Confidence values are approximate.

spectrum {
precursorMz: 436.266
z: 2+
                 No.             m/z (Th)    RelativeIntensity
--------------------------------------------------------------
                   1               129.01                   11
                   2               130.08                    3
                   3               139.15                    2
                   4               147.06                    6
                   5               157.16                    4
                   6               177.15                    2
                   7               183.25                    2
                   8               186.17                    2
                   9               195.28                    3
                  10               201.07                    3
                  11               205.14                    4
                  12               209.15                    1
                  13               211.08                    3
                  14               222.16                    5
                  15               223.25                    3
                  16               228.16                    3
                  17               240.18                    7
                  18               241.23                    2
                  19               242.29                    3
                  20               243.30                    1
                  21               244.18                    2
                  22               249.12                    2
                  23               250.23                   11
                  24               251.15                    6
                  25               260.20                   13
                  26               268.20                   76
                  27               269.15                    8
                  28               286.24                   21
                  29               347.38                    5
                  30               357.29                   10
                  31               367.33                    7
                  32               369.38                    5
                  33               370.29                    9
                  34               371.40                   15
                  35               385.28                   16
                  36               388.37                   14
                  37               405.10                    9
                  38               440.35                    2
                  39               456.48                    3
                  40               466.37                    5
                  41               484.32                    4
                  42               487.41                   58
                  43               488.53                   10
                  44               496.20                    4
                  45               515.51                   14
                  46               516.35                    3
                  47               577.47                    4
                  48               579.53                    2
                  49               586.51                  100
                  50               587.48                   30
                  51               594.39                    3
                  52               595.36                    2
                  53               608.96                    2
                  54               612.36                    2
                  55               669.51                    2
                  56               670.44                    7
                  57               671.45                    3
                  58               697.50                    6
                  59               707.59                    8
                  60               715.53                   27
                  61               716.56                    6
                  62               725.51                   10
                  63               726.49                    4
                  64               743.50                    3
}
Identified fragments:
- 260.20: y2 +LK
- 388.37: y3 +Q
- 487.41: y4 +V
- 586.51: y5 +V
- 715.53: y6 +E
- 157.16: b2 +GV
- 286.24: b3 +E
- 385.28: b4 +V
- 484.32: b5 +V
- 612.36: b6 +Q
- 725.51: b7 +L
- 242.29: y2-H2O
- 370.29: y3-H2O
- 371.40: y3-NH3
- 139.15: b2-H2O
- 268.20: b3-H2O
- 367.33: b4-H2O
- 466.37: b5-H2O
- 594.39: b6-H2O
- 357.29: a4
- 488.53: y4 13C
- 587.48: y5 13C
- 716.56: y6 13C
- 726.49: b7 13C
Possible peptides:
  GVEVVQLK (high)
Modified residues: none; Matched intensity: 72%; Bonds covered: 6 of 7; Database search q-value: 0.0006; Protein: Deoxyribonucleoside regulator (deoR, P39140); Neutral mass: 870.517 Da

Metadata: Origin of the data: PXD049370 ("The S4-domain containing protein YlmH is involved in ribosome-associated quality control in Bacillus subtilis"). This sample is of Bacillus subtilis subsp. subtilis str. 168 origin. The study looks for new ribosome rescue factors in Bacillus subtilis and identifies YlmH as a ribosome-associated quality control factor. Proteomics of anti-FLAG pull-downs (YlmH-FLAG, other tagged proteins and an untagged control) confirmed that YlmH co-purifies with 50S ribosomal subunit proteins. Conditions of this sample: strain: 168; material: cells; medium: LB; extract: anti-FLAG affinity pull-down, in-gel tryptic digest. Peptides were generated by digestion with trypsin. MS/MS acquired on Q Exactive Plus. MS2 resolution: low (0.5 m/z tolerance).